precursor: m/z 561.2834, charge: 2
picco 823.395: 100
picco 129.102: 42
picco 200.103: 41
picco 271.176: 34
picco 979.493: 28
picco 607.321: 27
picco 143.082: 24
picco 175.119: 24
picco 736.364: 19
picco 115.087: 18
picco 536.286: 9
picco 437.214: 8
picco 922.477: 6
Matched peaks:
y1 +R 175.119
y3 +FD 437.214
y4 +V 536.286
y5 +A 607.321
y6 +E 736.364
y7 +S 823.395
y9 +GV 979.493
b2 +AA 143.082
b3 +G 200.103
a2 115.087
Assignment: AAGVSEAVFDR (0.99)
Chemical formula: C48H76N14O17; Intensity explained: 79%; Protein match: 50S ribosomal protein L18 (rplR, A0ACD4B450); Position in protein: 86-96; Observed mass: 1120.552 Da; Order taken from the database: F9-D10

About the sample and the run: Organism: Microbacterium sp. Conditions of this sample: strain: Viu2A. The protease here was trypsin. Recorded on Q Exactive HF.